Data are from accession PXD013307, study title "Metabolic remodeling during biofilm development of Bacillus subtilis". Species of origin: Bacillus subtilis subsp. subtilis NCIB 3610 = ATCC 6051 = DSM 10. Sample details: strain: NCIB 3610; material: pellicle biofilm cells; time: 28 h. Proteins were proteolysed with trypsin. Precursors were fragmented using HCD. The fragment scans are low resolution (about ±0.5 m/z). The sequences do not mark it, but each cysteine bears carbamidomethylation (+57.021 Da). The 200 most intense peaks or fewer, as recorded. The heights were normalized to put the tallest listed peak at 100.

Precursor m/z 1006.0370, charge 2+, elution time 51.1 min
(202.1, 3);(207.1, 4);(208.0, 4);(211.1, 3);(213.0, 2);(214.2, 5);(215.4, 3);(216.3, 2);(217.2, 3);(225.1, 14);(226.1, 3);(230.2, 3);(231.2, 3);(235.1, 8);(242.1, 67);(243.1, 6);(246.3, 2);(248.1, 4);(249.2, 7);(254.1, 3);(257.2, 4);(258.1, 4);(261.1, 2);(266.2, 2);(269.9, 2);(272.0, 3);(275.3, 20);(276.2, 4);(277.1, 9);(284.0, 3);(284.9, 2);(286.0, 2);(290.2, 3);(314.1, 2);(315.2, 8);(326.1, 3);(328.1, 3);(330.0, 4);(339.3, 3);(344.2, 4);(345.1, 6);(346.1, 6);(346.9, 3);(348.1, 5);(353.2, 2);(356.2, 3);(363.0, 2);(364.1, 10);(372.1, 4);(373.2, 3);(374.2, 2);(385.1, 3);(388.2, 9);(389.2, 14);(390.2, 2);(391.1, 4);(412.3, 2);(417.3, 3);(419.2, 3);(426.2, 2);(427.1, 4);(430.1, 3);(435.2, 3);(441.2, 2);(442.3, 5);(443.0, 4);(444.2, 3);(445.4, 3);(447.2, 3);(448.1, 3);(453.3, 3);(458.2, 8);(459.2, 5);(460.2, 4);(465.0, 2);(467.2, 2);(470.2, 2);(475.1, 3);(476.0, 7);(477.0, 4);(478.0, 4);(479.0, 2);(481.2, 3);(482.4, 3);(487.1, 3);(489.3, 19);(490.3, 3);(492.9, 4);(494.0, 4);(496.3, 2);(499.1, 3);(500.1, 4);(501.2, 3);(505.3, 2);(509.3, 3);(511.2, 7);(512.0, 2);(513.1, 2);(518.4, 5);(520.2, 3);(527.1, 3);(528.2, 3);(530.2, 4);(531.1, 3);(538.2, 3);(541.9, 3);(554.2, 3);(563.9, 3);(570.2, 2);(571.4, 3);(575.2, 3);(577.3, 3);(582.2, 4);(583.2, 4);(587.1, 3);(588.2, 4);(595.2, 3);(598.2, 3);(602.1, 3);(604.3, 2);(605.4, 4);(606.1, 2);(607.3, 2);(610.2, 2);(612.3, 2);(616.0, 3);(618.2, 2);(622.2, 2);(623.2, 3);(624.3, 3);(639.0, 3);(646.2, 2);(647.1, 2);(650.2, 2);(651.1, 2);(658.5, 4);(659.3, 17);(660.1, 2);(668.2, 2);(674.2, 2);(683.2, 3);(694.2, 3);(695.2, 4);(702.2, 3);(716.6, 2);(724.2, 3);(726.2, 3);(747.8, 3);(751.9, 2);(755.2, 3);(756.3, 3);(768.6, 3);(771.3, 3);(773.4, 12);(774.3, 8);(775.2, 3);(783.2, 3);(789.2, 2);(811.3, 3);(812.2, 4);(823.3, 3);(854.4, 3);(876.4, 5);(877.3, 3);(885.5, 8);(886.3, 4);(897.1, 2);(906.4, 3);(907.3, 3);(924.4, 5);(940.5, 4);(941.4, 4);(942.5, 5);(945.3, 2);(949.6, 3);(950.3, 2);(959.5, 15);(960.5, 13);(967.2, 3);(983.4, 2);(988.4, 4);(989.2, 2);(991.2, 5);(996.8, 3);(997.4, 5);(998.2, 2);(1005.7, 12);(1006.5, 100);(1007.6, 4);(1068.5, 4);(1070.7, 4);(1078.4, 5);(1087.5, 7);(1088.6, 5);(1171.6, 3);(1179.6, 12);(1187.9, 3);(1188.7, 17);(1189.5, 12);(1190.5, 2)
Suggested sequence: LQFSFEATQWNGLTIKK [secure, 99%]
Modifications: none
Chemical formula: C94H143N23O26
Mass error: +1.0 ppm
Matched intensity: 27%
Cleavages seen: 10 of 16
Source protein: Major biofilm matrix component (tasA, P54507)
Observed mass: 2010.059 Da
Stretches of unproven order: L1-Q2, S4-A7, G12-L13
Fragment annotation: 275.3 is y2 | 388.2 is y3 | 489.3 is y4 | 659.3 is y6 | 773.4 is y7 | 959.5 is y8 | 1087.5 is y9 | 1188.7 is y10 | 885.5 is y15(2+) | 242.1 is b2 | 389.2 is b3 | 823.3 is b7 | 924.4 is b8 | 942.5 is y8-NH3 | 225.1 is b2-NH3 | 372.1 is b3-NH3 | 458.2 is b4-H2O | 390.2 is b3 iso1 | 490.3 is y4 iso1 | 1088.6 is y9 iso1 | 1189.5 is y10 iso1